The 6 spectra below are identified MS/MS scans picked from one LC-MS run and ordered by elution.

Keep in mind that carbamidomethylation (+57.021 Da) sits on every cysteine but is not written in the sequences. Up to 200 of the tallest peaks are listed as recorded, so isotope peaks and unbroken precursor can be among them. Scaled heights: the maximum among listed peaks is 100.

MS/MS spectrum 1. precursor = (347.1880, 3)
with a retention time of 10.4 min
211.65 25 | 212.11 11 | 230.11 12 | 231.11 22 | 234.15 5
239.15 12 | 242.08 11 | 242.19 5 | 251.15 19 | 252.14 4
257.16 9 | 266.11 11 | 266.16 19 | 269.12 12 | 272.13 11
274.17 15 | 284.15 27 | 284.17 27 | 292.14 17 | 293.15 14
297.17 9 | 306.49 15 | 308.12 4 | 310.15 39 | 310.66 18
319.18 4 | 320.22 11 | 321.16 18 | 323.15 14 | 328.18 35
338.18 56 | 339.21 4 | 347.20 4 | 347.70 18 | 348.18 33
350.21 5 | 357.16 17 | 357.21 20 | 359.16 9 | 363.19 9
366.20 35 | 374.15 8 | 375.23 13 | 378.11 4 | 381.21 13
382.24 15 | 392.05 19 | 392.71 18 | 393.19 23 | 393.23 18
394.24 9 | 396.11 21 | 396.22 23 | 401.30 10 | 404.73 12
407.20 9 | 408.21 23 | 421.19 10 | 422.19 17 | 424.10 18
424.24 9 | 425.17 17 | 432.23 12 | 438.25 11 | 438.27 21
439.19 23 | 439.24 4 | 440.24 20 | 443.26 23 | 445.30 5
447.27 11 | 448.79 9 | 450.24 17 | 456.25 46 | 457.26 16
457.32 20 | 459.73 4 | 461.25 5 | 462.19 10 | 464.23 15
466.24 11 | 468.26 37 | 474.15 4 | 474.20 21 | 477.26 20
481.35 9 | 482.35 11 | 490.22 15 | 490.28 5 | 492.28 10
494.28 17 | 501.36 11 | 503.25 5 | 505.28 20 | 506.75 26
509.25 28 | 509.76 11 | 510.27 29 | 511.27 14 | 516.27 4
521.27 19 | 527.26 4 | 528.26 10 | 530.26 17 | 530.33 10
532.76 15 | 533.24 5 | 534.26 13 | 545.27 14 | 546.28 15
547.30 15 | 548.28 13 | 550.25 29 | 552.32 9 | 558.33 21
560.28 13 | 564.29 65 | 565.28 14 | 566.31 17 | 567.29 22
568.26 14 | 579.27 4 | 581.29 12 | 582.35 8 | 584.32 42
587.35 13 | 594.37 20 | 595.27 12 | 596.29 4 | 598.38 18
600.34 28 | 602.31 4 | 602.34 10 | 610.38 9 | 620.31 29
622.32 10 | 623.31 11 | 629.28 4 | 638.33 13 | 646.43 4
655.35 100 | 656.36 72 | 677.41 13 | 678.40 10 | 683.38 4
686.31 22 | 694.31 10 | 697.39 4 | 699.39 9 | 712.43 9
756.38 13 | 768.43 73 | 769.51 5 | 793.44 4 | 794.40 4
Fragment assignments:
284.17 → y2
456.25 → y4
655.35 → y6
328.18 → y6²⁺
768.43 → y7
272.13 → b3
584.32 → b6
756.38 → b8
266.16 → y2-H2O
338.18 → y3-NH3
438.25 → y4-H2O
566.31 → y5-H2O
567.29 → y5-NH3
284.15 → y5-NH3²⁺
638.33 → y6-NH3
440.24 → y8-H2O²⁺
310.15 → internal TAH
457.26 → y4 M+1
656.36 → y6 M+1
Best candidate: AAEIAQTAHK (prob. 0.90)

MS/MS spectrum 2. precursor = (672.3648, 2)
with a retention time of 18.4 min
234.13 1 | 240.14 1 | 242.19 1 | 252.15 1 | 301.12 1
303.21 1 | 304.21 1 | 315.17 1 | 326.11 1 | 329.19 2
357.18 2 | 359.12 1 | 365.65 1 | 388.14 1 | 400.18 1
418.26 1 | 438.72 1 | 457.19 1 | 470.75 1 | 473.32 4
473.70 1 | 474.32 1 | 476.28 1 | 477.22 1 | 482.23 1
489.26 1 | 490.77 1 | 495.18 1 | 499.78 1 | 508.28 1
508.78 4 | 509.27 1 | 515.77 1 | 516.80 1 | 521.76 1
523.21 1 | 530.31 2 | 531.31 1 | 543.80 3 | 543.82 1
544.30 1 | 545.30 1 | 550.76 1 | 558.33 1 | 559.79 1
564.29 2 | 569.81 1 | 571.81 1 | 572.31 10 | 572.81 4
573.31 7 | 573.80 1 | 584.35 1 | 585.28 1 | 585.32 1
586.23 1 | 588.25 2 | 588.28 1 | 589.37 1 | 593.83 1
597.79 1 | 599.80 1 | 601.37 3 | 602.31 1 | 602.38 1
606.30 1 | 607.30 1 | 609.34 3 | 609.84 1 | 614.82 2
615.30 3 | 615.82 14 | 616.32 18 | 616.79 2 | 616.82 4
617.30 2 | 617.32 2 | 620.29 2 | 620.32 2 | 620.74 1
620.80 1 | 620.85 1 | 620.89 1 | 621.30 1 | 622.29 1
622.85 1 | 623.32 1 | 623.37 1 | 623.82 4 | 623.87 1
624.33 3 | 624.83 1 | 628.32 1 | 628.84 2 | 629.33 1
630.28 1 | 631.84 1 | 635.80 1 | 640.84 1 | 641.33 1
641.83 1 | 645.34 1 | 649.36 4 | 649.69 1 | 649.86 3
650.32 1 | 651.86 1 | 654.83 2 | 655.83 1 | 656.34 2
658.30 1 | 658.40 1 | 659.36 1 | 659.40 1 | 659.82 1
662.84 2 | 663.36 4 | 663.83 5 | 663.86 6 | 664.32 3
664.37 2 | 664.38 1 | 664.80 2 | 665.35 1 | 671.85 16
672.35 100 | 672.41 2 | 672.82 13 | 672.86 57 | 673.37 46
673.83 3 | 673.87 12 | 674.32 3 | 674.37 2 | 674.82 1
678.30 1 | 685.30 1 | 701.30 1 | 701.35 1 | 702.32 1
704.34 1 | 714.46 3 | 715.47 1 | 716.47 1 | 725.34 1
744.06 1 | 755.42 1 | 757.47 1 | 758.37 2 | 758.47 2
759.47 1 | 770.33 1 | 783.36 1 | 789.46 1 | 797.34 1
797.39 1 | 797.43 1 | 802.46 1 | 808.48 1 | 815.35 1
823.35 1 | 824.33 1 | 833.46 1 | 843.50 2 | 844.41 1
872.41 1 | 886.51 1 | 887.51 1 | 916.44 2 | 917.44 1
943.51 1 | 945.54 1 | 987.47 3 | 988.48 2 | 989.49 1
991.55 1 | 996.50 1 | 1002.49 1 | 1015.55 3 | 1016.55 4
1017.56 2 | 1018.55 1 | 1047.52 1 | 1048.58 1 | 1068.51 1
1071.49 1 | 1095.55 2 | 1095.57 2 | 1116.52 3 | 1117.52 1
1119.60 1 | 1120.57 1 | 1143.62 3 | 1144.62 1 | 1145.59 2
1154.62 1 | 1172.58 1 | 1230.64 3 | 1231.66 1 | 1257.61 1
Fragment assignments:
303.21 → y2
473.32 → y4
601.37 → y5
714.46 → y6
843.50 → y7
1015.55 → y9
508.28 → y9²⁺
543.80 → y10²⁺
1143.62 → y11
572.31 → y11²⁺
1230.64 → y12
615.82 → y12²⁺
585.32 → b12²⁺
584.35 → y5-NH3
240.14 → b3-H2O
725.34 → b8-H2O
663.36 → p-H2O²⁺
663.86 → p-NH3²⁺
474.32 → y4 M+1
544.30 → y10²⁺ M+1
572.81 → y11²⁺ M+1
616.32 → y12²⁺ M+1
616.82 → y12²⁺ M+2
617.32 → y12²⁺ M+3
1016.55 → y9 M+1
1017.56 → y9 M+2
1144.62 → y11 M+1
Best candidate: ISGAGDELQGIKR (prob. 0.99)

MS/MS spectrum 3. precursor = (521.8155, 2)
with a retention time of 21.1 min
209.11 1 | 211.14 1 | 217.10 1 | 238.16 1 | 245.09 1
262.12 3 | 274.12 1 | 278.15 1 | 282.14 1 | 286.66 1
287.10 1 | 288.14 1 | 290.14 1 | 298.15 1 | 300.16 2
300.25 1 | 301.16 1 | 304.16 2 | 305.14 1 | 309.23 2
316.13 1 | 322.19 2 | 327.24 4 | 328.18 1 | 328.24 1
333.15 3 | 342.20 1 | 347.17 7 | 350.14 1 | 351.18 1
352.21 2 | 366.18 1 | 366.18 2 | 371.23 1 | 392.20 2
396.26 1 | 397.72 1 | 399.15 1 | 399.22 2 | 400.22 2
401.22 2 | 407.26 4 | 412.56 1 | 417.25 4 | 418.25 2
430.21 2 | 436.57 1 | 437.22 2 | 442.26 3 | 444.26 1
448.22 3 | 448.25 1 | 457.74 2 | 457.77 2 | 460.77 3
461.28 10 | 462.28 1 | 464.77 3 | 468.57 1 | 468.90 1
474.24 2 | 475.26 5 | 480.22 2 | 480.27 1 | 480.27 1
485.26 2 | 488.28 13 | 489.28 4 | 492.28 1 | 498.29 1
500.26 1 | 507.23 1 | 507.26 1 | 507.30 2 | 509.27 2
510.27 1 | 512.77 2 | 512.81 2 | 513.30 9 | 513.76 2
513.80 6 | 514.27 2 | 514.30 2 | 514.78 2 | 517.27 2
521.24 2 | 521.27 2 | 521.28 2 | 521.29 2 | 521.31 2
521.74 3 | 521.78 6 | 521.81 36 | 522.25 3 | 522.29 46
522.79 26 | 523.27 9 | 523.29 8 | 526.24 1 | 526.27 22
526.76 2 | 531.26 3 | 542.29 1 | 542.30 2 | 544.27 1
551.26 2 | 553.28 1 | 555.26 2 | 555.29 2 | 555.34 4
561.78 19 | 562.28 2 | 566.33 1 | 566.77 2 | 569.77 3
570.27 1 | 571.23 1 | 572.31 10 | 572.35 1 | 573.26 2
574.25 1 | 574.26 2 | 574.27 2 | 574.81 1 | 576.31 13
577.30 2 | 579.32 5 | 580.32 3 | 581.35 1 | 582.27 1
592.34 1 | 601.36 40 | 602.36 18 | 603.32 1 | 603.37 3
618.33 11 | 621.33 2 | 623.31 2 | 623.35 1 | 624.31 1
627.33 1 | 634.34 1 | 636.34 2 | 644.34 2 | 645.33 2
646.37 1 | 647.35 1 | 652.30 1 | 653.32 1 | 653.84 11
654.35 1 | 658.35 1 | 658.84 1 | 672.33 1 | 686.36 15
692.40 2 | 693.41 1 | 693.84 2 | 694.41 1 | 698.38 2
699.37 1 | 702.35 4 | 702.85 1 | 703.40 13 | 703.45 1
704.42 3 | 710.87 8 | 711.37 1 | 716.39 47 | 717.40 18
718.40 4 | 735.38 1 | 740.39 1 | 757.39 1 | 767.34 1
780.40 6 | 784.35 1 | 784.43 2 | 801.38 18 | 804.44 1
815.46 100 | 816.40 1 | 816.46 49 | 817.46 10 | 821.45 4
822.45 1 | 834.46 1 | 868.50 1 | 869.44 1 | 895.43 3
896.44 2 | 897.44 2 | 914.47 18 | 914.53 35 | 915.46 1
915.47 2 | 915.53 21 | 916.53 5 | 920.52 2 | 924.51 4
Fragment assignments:
304.16 → y2
417.25 → y3
488.28 → y4
601.36 → y5
716.39 → y6
815.46 → y7
914.53 → y8
457.77 → y8²⁺
327.24 → b3
442.26 → b4
555.34 → b5
400.22 → y3-NH3
698.38 → y6-H2O
699.37 → y6-NH3
211.14 → b2-NH3
309.23 → b3-H2O
512.81 → p-H2O²⁺
513.30 → p-NH3²⁺
521.81 → p²⁺
300.16 → internal DLA
328.18 → internal VDL
399.22 → internal VDLA
418.25 → y3 M+1
489.28 → y4 M+1
513.80 → p-NH3²⁺ M+1
514.30 → p-NH3²⁺ M+2
602.36 → y5 M+1
603.37 → y5 M+2
717.40 → y6 M+1
718.40 → y6 M+2
816.46 → y7 M+1
817.46 → y7 M+2
915.53 → y8 M+1
916.53 → y8 M+2
Best candidate: KVVDLALER (prob. 0.99)

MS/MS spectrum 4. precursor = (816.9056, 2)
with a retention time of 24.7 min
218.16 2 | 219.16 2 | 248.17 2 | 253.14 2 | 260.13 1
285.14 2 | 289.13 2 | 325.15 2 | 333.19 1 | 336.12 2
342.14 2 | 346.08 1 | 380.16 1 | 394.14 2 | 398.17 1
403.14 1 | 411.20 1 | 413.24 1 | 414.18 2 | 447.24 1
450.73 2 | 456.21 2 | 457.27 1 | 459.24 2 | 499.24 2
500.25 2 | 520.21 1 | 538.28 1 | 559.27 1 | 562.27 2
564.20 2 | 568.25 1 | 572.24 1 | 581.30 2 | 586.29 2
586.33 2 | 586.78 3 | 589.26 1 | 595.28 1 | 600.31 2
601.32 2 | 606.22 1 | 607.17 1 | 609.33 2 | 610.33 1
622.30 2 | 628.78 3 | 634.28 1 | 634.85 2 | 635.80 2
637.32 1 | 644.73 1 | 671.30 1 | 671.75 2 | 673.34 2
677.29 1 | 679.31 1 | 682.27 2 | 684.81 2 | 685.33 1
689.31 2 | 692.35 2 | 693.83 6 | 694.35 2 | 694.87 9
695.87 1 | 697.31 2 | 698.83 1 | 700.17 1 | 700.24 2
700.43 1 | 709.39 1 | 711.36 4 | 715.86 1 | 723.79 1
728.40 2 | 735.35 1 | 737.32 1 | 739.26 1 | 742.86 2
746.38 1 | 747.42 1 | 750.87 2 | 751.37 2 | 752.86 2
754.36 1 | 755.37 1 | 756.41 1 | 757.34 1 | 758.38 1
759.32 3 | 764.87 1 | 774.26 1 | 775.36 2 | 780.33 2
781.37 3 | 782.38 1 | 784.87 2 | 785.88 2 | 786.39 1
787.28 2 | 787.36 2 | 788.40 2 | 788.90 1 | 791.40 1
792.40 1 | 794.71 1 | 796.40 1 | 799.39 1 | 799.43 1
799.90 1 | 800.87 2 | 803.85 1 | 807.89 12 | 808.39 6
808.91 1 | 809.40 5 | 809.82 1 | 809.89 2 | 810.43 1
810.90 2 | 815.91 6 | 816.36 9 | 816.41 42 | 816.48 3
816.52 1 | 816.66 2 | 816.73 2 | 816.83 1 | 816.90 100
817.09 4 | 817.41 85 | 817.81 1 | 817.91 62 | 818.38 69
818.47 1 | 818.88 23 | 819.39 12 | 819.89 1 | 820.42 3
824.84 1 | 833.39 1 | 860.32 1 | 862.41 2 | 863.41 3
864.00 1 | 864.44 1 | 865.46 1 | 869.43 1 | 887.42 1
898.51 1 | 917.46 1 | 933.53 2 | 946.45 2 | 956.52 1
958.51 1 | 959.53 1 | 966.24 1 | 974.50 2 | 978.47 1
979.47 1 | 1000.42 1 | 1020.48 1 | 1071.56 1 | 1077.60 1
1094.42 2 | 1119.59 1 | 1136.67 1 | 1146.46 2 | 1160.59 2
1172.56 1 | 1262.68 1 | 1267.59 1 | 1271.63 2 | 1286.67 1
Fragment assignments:
609.33 → y5
746.38 → y6
956.52 → y8
1071.56 → y9
600.31 → y10²⁺
1286.67 → y11
694.35 → y12²⁺
562.27 → b5
677.29 → b6
887.42 → b8
586.29 → b10²⁺
634.85 → y11-H2O²⁺
750.87 → y13-H2O²⁺
751.37 → y13-NH3²⁺
869.43 → b8-H2O
684.81 → b12-NH3²⁺
735.35 → b13-NH3²⁺
807.89 → p-H2O²⁺
816.90 → p²⁺
610.33 → y5 M+1
808.39 → p-H2O²⁺ M+1
817.41 → p²⁺ M+1
817.91 → p²⁺ M+2
Best candidate: NMTSKDPLHFVDTK (prob. 0.90)

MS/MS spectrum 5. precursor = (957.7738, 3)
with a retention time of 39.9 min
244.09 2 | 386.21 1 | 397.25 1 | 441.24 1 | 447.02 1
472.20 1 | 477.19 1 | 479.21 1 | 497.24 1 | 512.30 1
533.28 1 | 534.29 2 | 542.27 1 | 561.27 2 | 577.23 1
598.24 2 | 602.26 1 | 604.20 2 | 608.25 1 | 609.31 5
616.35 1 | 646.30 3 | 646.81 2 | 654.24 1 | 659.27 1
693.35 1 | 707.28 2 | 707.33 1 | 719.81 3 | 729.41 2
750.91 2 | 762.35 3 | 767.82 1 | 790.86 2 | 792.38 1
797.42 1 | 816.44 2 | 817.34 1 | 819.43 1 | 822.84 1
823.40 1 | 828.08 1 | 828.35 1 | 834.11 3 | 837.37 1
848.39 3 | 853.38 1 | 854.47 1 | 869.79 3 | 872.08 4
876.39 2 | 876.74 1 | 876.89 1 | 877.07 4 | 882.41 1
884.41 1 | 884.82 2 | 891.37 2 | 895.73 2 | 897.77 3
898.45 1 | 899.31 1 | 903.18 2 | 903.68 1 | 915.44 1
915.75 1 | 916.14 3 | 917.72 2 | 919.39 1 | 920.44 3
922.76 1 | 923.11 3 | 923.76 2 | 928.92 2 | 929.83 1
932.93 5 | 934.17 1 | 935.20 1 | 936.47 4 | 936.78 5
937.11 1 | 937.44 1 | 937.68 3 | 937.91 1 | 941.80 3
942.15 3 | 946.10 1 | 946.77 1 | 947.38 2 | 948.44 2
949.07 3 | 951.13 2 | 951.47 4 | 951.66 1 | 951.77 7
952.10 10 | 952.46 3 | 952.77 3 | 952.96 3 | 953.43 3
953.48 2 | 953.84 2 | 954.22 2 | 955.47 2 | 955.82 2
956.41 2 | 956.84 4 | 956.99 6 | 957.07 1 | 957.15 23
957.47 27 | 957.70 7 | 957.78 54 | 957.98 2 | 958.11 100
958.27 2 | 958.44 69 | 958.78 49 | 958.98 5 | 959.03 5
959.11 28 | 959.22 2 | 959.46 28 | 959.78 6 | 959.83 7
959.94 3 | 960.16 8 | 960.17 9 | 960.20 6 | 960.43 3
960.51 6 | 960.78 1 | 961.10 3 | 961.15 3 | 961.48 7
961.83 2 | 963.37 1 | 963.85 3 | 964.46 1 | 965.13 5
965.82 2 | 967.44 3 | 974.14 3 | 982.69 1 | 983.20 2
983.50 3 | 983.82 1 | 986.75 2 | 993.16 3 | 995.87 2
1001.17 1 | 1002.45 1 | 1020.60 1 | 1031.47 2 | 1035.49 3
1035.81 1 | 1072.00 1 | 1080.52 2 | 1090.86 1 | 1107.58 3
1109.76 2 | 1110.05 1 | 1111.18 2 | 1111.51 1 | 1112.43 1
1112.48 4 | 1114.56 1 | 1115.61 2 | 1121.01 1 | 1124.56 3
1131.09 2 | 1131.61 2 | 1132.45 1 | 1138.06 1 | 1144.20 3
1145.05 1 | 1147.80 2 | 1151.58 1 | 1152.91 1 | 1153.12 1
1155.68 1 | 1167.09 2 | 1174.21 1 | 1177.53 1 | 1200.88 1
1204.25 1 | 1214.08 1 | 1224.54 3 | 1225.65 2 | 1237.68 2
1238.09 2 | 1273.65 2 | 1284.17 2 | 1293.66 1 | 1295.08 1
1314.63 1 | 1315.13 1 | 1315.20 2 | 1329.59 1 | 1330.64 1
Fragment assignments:
397.25 → y3
609.31 → y10²⁺
790.86 → y13²⁺
876.39 → y15²⁺
932.93 → y16²⁺
1314.63 → y22²⁺
876.74 → y22³⁺
244.09 → b2
1177.53 → b10
646.30 → b11²⁺
719.81 → b12²⁺
919.39 → b16-H2O²⁺
951.77 → p-H2O³⁺
646.81 → b11²⁺ M+1
876.89 → y15²⁺ M+1
877.07 → y22³⁺ M+1
952.10 → p-H2O³⁺ M+1
1315.13 → y22²⁺ M+1
Best candidate: ENPFKDFEIGNM(ox)SESNYDLIDLHK (prob. 0.90)

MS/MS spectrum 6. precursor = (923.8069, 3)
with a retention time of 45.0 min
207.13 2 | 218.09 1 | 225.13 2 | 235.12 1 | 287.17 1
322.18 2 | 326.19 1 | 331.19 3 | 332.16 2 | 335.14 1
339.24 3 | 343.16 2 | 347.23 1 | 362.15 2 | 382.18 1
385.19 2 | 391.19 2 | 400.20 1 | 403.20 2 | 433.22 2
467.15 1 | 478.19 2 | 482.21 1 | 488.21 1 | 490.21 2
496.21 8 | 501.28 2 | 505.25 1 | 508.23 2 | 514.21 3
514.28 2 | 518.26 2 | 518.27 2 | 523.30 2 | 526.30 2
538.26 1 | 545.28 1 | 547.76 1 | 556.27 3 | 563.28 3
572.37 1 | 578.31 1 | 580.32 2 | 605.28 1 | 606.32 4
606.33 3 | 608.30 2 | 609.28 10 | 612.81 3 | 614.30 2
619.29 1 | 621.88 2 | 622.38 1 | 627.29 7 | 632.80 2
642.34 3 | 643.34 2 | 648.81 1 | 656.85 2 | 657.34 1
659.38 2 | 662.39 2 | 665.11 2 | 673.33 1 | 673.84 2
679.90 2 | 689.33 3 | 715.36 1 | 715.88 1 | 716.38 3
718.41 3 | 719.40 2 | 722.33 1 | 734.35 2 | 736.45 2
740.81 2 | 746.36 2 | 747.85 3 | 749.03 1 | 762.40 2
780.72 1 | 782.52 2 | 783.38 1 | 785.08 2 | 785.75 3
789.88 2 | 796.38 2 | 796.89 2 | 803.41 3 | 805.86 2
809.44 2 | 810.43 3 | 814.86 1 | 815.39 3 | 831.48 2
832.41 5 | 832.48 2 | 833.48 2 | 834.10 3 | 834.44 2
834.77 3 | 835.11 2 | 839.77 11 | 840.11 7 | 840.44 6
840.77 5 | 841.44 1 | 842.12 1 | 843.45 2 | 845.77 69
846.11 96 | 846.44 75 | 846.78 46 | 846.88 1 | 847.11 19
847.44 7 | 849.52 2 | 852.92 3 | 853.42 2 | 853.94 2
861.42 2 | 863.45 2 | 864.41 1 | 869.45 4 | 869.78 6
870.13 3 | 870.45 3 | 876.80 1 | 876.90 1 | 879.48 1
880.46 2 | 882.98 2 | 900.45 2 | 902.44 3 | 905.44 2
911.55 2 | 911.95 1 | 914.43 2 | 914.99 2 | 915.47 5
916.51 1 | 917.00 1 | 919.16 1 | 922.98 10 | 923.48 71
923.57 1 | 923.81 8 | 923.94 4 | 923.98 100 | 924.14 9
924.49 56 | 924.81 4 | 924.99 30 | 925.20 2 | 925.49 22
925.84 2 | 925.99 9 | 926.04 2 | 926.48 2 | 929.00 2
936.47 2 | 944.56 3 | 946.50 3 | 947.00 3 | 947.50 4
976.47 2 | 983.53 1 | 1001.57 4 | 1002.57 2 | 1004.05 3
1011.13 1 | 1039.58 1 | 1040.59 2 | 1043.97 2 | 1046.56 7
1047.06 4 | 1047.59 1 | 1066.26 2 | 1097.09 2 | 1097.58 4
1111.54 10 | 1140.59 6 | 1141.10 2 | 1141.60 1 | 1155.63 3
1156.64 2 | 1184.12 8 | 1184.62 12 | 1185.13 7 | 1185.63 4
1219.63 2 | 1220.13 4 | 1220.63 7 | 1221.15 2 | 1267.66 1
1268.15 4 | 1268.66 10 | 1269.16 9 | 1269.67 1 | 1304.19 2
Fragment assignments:
518.27 → y4
718.41 → y6
831.48 → y7
944.56 → y8
621.88 → y11²⁺
946.50 → y16²⁺
1046.56 → y18²⁺
1097.09 → y19²⁺
1140.59 → y20²⁺
1184.12 → y21²⁺
1219.63 → y22²⁺
1268.15 → y23²⁺
845.77 → y23³⁺
869.45 → y24³⁺
332.16 → b3
403.20 → b4
809.44 → y14-H2O²⁺
385.19 → b4-H2O
923.81 → p³⁺
846.11 → y23³⁺ M+1
846.44 → y23³⁺ M+2
846.78 → y23³⁺ M+3
869.78 → y24³⁺ M+1
870.13 → y24³⁺ M+2
870.45 → y24³⁺ M+3
924.14 → p³⁺ M+1
947.00 → y16²⁺ M+1
947.50 → y16²⁺ M+2
1047.06 → y18²⁺ M+1
1097.58 → y19²⁺ M+1
1184.62 → y21²⁺ M+1
1185.13 → y21²⁺ M+2
1185.63 → y21²⁺ M+3
1220.13 → y22²⁺ M+1
1220.63 → y22²⁺ M+2
Best candidate: YAPASSTSIQQDYDKAVLIISELEK (prob. 0.90)

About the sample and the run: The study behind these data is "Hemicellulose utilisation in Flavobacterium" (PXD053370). The specimen is from Flavobacterium sp. F52. The sample: strain: DSM2064 (UW101); material: whole cells; medium: minimal A medium with glucose. Digested with trypsin. Measurements were performed with Orbitrap Fusion as the instrument.